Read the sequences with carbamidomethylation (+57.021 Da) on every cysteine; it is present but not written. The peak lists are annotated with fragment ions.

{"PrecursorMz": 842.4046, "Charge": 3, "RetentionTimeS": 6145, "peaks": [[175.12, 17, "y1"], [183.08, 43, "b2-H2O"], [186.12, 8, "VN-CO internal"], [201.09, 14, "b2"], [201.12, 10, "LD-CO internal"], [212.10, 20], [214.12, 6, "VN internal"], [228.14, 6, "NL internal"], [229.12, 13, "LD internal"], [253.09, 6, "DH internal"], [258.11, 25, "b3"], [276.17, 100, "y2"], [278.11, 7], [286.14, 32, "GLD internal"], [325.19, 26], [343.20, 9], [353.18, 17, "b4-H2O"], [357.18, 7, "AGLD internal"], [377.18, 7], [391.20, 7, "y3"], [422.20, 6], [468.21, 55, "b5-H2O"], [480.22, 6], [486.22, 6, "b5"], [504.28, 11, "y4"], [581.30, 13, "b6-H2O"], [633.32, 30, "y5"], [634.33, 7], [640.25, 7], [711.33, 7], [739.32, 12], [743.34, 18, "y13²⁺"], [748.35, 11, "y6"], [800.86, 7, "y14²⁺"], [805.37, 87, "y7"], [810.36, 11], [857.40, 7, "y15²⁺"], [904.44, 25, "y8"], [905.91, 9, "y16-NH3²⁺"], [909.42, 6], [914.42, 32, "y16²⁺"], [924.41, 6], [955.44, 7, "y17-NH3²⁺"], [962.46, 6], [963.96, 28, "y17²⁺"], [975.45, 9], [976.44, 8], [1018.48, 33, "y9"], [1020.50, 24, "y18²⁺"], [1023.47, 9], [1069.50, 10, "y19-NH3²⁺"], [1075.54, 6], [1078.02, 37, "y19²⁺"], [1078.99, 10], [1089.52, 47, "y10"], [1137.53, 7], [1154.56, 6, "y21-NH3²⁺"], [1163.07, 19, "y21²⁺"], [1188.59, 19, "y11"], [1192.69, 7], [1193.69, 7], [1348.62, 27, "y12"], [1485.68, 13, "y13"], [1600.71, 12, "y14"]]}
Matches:
  EAGLDLVNLDHCVANVGDELDTR, probability 0.99
Elemental formula: C104H169N31O40S | Precursor mass error: +2.2 ppm | Backbone bonds with an ion: 21 of 22 | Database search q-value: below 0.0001 | Measured neutral mass: 2524.192 Da | Order taken from the database: E1-A2

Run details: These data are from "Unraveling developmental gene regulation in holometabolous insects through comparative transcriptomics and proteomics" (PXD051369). Sample species: Bombyx mori. The sample: material: whole animal; time: pupa, day 3 post-pupation; stage: pupa. Digestion of the proteins employed trypsin. Fragmentation: HCD; instrument: Orbitrap Exploris 480.